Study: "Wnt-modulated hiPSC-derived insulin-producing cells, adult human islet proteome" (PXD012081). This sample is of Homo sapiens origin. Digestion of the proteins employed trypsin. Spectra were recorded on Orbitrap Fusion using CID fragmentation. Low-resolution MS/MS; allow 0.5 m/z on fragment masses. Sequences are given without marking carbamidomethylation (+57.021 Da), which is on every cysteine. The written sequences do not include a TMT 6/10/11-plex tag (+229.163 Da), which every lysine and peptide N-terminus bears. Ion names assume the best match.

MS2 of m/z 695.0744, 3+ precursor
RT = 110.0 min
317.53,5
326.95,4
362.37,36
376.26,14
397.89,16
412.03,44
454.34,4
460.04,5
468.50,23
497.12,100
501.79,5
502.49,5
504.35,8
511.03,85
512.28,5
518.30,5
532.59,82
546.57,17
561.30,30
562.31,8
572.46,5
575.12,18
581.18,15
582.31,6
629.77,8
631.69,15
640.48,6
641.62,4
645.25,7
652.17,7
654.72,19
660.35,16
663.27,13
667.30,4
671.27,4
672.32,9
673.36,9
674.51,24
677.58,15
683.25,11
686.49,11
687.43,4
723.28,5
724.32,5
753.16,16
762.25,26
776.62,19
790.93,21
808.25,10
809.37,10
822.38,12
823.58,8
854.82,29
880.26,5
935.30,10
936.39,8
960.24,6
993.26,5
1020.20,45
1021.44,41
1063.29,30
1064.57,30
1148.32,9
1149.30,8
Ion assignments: y1 +K = 376.26; y2 +Q = 504.35; y3 +G = 561.30; y7 = 1020.20; y8++ +A = 546.57; y9 +G = 1148.32; y9++ = 575.12; y10++ +I = 631.69; y14++ = 809.37; b4 = 652.17; b5 +A = 723.28; b5++ = 362.37; b6 +V = 822.38; b6++ = 412.03; b7 +I = 935.30; b7++ = 468.50; b8++ +G = 497.12; b9 +A = 1063.29; b9++ = 532.59; b10++ +P = 581.18; b11++ +F = 654.72; b13++ +SQ = 762.25; b14++ +G = 790.93; b15++ +Q = 854.82; y4-H2O = 671.27; b11-H2O++ = 645.25; y3 13C = 562.31; y9 13C = 1149.30
ID: VHSVAVIGAPFSQGQK
Match probability: 0.99
Modifications: only the fixed ones
Intensity explained: 60%
Cleavages seen: 12 of 15
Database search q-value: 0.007
Source protein: Arginase-2, mitochondrial (ARG2, P78540)
Position in protein: 23-38
Species: Homo sapiens
Measured neutral mass: 2082.201 Da
Cleavage: one end was not made by the enzyme